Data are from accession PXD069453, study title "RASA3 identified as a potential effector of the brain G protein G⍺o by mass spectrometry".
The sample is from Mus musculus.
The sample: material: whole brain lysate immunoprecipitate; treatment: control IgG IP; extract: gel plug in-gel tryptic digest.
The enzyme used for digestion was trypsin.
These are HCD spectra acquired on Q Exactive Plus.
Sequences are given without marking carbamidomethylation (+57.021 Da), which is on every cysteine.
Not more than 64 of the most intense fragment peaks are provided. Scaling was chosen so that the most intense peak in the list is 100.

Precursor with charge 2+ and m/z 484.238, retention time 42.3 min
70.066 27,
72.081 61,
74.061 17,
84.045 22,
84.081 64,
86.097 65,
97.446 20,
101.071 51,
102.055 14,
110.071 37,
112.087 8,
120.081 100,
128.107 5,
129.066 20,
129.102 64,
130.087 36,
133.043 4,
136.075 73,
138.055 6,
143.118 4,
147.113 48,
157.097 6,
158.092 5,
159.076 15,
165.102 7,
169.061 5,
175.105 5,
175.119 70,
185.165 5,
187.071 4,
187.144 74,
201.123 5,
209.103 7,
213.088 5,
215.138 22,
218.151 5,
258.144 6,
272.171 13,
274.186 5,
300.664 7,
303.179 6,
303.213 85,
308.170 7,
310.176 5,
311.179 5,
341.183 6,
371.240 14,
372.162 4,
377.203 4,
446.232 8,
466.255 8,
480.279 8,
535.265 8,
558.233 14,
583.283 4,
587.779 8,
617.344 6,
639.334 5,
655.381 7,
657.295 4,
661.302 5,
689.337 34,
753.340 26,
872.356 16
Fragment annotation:
74.061  a1
84.045  Q-NH3 immonium
86.097  L/I immonium
101.071  Q immonium
112.087  R-NH3 immonium
158.092  y1-NH3
175.119  y1
187.144  a2
215.138  b2
303.179  y2
535.265  y4
689.337  y6-CH4SO
753.340  y6
Top candidate: TLAM(ox)TMQR
ID confidence: 0.95
Also possible: nothing close
Mods: oxidation on M4
Molecular formula: C38H70N12O13S2
Bond coverage: 4 of 7
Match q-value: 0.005
Protein match: Phosphatase and actin regulator 1 (Phactr1, Q2M3X8)
Species: Mus musculus
Observed mass: 966.461 Da
Order not fixed by the main ion series: T1-L2, A3-M4, T5-M6